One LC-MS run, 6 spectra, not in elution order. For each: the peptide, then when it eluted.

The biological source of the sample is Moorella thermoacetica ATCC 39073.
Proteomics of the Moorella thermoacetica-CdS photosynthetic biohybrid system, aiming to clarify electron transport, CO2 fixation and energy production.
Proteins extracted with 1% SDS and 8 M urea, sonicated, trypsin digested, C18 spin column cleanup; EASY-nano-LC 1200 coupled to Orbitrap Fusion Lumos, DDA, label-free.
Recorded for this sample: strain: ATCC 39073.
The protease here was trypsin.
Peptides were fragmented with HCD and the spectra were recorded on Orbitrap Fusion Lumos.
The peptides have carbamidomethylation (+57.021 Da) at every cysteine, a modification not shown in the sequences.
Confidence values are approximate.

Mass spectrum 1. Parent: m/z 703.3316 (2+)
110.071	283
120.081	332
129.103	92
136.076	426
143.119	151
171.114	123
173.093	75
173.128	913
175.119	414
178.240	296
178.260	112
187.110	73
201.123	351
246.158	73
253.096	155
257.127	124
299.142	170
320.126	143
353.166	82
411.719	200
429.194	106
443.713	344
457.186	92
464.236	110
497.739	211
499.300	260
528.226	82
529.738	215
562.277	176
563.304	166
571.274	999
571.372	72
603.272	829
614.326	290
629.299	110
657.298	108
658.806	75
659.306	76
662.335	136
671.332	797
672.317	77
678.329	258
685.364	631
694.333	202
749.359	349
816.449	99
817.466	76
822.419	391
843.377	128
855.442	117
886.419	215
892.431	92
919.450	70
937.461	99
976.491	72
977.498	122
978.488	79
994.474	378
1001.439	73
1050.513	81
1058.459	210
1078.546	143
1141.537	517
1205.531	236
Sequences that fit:
- SIFGDHADVM[+15.9949]AAR (confident)
Fragment ions: 175.12 y1; 246.16 y2; 464.24 y4; 563.30 y5; 678.33 y6; 749.36 y7; 886.42 y8; 443.71 y8++; 1001.44 y9; 1058.46 y10; 529.74 y10++; 1205.53 y11; 603.27 y11++; 201.12 b2; 657.30 b6; 843.38 b8; 499.30 y5-CH4SO; 614.33 y6-CH4SO; 685.36 y7-CH4SO; 822.42 y8-CH4SO; 994.47 y10-CH4SO; 497.74 y10-CH4SO++; 1141.54 y11-CH4SO; 571.27 y11-CH4SO++; 173.13 a2; 629.30 a6; 671.33 parent-CH4SO++; 694.33 parent-H2O++; 320.13 int. FGD; 457.19 int. FGDH; 110.07 immonium H; 120.08 immonium F
tR = 54.2 min

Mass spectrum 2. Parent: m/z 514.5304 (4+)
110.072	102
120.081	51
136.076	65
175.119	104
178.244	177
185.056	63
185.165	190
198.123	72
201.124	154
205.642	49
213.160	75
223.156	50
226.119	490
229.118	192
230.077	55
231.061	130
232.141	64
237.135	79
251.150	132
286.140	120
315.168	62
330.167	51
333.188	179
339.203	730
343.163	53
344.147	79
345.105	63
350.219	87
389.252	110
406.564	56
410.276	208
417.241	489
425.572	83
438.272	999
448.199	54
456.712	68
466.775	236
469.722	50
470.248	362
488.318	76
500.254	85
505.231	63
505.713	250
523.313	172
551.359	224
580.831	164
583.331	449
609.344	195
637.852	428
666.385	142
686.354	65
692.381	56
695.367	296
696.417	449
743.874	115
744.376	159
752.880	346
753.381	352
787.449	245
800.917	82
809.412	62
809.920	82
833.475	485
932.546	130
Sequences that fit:
- PQLVIDDGGDLVHLLHTGR (confident)
Fragment ions: 175.12 y1; 232.14 y2; 333.19 y3; 470.25 y4; 583.33 y5; 696.42 y6; 833.48 y7; 417.24 y7++; 932.55 y8; 466.78 y8++; 523.31 y9++; 580.83 y10++; 609.34 y11++; 406.56 y11+++; 637.85 y12++; 425.57 y12+++; 695.37 y13++; 752.88 y14++; 226.12 b2; 339.20 b3; 438.27 b4; 551.36 b5; 666.39 b6; 686.35 y13-H2O++; 743.87 y14-H2O++; 198.12 a2; 410.28 a4; 185.17 int. LV-CO; 201.12 int. ID-CO; 213.16 int. LV; 223.16 int. HL-CO; 229.12 int. ID; 230.08 int. DGG; 231.06 int. DD; 237.14 int. VH; 251.15 int. HL; 286.14 int. GDL; 343.16 int. GGDL; 344.15 int. IDD; 345.11 int. DDGG; 350.22 int. LVH; 110.07 immonium H; 744.38 y14-H2O++ isotope; 753.38 y14++ isotope
tR = 84.0 min

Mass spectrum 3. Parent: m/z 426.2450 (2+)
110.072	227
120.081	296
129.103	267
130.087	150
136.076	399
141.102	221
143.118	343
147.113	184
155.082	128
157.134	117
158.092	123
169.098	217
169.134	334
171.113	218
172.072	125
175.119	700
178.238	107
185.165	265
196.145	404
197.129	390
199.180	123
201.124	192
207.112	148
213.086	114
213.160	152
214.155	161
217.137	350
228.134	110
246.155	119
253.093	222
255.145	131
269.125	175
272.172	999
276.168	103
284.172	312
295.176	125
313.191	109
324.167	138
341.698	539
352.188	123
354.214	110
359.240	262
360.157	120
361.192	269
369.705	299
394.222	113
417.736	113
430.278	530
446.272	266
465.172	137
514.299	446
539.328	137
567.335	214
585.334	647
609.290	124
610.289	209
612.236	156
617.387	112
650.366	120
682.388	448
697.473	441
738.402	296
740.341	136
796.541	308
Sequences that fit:
- IGNHALAR (confident)
Fragment ions: 175.12 y1; 246.16 y2; 359.24 y3; 430.28 y4; 567.34 y5; 284.17 y5++; 738.40 y7; 369.71 y7++; 171.11 b2; 158.09 y1-NH3; 361.19 y7-NH3++; 143.12 a2; 417.74 parent-NH3++; 110.07 immonium H
tR = 40.0 min

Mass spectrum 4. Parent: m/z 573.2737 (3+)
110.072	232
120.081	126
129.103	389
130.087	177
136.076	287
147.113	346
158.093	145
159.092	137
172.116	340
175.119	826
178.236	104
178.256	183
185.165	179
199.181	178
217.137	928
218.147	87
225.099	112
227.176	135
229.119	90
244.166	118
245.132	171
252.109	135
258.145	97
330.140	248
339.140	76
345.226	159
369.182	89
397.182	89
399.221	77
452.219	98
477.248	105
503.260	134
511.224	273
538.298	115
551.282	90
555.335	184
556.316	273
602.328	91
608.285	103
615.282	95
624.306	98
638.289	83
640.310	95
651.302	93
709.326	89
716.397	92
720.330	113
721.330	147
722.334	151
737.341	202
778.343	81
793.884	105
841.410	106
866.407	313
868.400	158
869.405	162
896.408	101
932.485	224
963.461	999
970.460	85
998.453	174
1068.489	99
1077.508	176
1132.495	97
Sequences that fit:
- MLTASHNPPEYCGLK (confident)
Fragment ions: 147.11 y1; 477.25 y4; 640.31 y5; 866.41 y7; 963.46 y8; 1077.51 y9; 651.30 y11++; 737.34 y13++; 793.88 y14++; 245.13 b2; 129.10 y1-H2O; 130.09 y1-NH3; 217.14 a2; 339.14 int. SHN; 397.18 int. TASH; 110.07 immonium H; 136.08 immonium Y
tR = 34.9 min

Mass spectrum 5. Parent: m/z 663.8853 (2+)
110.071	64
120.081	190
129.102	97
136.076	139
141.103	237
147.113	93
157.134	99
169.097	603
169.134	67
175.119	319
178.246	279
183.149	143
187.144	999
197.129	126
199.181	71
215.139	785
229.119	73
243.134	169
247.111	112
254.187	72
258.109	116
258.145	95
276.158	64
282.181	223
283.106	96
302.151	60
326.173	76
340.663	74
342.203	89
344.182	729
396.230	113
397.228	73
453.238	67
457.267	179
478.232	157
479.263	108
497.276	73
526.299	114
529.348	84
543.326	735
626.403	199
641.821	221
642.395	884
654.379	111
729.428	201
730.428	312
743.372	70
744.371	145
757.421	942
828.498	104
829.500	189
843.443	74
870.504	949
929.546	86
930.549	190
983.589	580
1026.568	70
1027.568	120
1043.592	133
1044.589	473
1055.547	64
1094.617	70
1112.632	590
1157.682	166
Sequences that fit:
- TLEIIDVPGLTR (confident)
Fragment ions: 175.12 y1; 543.33 y5; 642.40 y6; 757.42 y7; 870.50 y8; 983.59 y9; 1112.63 y10; 215.14 b2; 344.18 b3; 457.27 b4; 526.30 y5-NH3; 1094.62 y10-H2O; 197.13 b2-H2O; 326.17 b3-H2O; 187.14 a2; 229.12 int. ID; 243.13 int. LE; 342.20 int. IID
tR = 91.2 min

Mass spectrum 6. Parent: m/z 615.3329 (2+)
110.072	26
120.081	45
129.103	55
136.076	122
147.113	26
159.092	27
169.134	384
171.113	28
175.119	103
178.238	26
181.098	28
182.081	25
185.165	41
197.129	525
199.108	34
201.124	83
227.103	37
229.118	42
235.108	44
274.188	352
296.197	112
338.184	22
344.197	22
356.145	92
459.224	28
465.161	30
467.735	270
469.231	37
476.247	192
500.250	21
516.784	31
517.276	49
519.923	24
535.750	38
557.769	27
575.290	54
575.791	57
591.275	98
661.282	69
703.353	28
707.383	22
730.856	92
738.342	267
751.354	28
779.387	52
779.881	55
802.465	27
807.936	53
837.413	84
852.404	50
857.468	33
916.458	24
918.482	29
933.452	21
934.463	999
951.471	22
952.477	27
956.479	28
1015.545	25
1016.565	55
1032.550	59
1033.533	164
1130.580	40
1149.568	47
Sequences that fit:
- VPVPVFN[+0.9840]SDVR (confident)
Fragment ions: 175.12 y1; 274.19 y2; 476.25 y4; 591.28 y5; 738.34 y6; 837.41 y7; 934.46 y8; 467.74 y8++; 1033.53 y9; 1130.58 y10; 197.13 b2; 296.20 b3; 956.48 b9; 459.22 y4-NH3; 916.46 y8-H2O; 169.13 a2; 344.20 int. PVF; 465.16 int. FN[+0.9840]SD; 661.28 int. PVFN[+0.9840]SD; 120.08 immonium F
tR = 62.4 min